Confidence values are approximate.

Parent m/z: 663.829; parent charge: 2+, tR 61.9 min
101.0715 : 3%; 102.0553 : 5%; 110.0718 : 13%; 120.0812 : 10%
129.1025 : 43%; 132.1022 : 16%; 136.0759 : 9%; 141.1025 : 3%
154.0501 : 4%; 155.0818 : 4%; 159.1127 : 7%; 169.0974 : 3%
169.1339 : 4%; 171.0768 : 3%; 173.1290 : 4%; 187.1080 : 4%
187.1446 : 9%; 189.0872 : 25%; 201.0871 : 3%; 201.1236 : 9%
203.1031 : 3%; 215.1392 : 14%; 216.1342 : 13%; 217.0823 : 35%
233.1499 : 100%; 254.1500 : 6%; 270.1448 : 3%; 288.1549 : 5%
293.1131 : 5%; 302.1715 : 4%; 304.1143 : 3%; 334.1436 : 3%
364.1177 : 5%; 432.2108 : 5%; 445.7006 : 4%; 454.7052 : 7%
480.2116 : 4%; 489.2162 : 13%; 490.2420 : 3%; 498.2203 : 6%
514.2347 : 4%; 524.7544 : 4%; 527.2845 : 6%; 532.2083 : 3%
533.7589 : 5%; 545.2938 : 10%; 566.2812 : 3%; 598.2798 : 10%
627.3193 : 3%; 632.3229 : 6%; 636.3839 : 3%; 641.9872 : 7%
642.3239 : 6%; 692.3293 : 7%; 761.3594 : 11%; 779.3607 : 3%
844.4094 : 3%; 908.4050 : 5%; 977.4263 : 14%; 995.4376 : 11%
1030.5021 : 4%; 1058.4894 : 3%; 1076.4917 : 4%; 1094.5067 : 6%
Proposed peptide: SESKLSEM(+15.99)SVTL (99%)
PTMs: oxidation on M8
Chemical formula: C54H95N13O23S
Theoretical neutral mass: 1325.6384 Da
Matched intensity: 65%
Cleavages seen: 10 of 11
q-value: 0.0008
Species: Homo sapiens
Order not fixed by the main ion series: S1-E2
Peaks accounted for:
mz,ion
102.0553,E immonium
132.1022,y1
159.1127,int SV-CO
169.0974,int SV-H2O
173.1290,int LS-CO
187.1080,int SV
189.0872,a2
201.1236,int LS
215.1392,y2-H2O
216.1342,int SK
217.0823,b2
233.1499,y2
270.1448,int SVT-H2O
288.1549,int SVT
304.1143,b3
334.1436,int M(+15.99)SV
364.1177,int SEM(+15.99)
432.2108,b4
445.7006,b8-H2O++
454.7052,b8++
489.2162,b9-H2O++
498.2203,b9++
527.2845,b5-H2O
545.2938,b5
566.2812,y5
598.2798,b11++
632.3229,b6
844.4094,b8-CH4SO
908.4050,b8
977.4263,b9-H2O
995.4376,b9
1030.5021,b10-CH4SO
1076.4917,b10-H2O
1094.5067,b10

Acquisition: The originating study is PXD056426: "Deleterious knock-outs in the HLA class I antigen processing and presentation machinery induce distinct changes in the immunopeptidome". organism=Homo sapiens. The study examines how knocking out single genes of the HLA class I antigen processing and presentation machinery (B2M, TAP1, TAP2, TAPBP, IRF2, PDIA3, ERAP1, GANAB, SPPL3, CANX, CALR) in isogenic HAP1 cells changes the presented immunopeptidome compared with wild type cells. Three biological replicates per clone were immunoprecipitated for HLA-I peptides and measured by DDA and DIA, alongside shotgun proteomics. The sample: strain: HAP1; material: cultured cells; extract: HLA class I immunopeptides (W6/32 immunoprecipitation). Which protease was used? None; the peptides were measured undigested. Instrument: Q Exactive HF; fragmentation: HCD.